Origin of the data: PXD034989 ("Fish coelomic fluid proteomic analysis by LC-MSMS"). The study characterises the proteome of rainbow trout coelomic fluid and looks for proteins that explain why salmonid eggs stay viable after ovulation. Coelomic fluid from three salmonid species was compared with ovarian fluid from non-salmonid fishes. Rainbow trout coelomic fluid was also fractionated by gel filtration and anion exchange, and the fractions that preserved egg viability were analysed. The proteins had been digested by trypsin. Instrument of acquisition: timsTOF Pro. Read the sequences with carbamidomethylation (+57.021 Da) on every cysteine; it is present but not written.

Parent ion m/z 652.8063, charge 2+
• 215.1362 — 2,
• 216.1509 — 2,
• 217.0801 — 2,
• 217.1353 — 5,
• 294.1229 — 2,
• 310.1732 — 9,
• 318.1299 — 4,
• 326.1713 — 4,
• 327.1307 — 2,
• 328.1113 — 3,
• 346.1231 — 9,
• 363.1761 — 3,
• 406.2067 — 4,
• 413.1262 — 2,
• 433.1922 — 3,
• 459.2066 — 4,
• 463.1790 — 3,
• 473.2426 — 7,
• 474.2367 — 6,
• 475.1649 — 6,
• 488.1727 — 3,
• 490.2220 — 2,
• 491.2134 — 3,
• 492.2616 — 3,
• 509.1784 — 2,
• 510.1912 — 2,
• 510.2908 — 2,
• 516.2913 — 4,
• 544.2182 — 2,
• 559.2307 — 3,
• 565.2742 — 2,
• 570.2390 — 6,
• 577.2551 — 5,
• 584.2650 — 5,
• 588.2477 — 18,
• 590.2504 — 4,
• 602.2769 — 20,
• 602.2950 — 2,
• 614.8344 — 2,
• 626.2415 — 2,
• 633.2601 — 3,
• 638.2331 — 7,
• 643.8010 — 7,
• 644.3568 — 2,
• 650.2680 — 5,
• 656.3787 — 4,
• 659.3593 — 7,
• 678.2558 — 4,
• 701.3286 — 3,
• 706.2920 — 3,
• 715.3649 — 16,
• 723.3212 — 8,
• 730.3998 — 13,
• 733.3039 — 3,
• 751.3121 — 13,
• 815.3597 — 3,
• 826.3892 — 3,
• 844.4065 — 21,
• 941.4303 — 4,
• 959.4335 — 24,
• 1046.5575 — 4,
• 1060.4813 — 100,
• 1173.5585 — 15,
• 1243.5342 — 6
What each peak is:
y(2) +YK: 310.1732
y(3) +Y: 473.2426
y(4) +E: 602.2769
y(5) +I: 715.3649
y(6) +E: 844.4065
y(7) +D: 959.4335
y(8) +T: 1060.4813
y(9) +I: 1173.5585
b(5): 590.2504
y(4)-H2O: 584.2650
y(6)-H2O: 826.3892
y(7)-H2O: 941.4303
a(2): 217.1353
precursor-H2O^2: 643.8010
int TD: 217.0801
int YY: 327.1307
int TDE-H2O: 328.1113
int TDE: 346.1231
int ITDE: 459.2066
Best candidate: MITDEIEYYK [secure, 99%]
Chemical formula: C59H89N11O20S
Calculated monoisotopic mass: 1303.6006 Da
Error: -2.0 ppm
Intensity explained: 58%
Bonds covered: 8 of 9
Measured neutral mass: 1303.598 Da
Stretches of unproven order: Y9-K10